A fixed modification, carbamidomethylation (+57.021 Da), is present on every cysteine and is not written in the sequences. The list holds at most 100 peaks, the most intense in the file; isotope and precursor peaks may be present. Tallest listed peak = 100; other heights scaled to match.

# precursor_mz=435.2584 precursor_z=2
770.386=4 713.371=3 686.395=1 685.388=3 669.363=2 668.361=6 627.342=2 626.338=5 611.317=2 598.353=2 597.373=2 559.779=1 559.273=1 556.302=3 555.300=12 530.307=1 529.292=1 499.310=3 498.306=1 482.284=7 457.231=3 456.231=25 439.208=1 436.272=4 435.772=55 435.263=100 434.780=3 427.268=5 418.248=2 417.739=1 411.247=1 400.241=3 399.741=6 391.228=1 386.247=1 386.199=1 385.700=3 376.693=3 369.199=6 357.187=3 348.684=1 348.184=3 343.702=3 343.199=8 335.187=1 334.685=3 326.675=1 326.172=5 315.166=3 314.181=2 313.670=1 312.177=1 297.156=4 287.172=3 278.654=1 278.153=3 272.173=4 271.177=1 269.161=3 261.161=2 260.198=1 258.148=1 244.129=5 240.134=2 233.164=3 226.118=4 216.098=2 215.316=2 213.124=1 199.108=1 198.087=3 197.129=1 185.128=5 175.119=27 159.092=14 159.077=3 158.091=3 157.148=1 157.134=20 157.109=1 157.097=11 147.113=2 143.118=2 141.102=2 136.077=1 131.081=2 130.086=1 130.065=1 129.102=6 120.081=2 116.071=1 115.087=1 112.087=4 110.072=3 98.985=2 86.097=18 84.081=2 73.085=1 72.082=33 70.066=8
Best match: ALWARPR (almost certain)
PTMs: none | Elemental formula: C40H64N14O8 | Precursor error: -1.0 ppm | Intensity explained: 29% | Backbone bonds with an ion: 5 of 6 | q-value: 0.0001 | Species: Frankia alni | Neutral mass: 868.502 Da
Peak labels: y1 175.119, y2 272.173, y4 499.310, y5 685.388, y5^2 343.199, y6^2 399.741, b2 185.128, b5 598.353, y1-H2O 157.109, y1-NH3 158.091, y3-NH3 411.247, y4-NH3 482.284, y5-NH3 668.361, y5-NH3^2 334.685, y6-NH3^2 391.228, a2 157.134, imm(P) 70.066, imm(L/I) 86.097, imm(R-NH3) 112.087, imm(W) 159.092, y5-NH3^2 isotope 335.187, y5^2 isotope 343.702, y6^2 isotope 400.241, y5-NH3 isotope 669.363, y5 isotope 686.395

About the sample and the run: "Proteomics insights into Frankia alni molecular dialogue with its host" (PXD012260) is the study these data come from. The sample was prepared from Frankia alni ACN14a. Experimental condition: strain: ACN14a. The digest was prepared with trypsin. The data come from Q Exactive.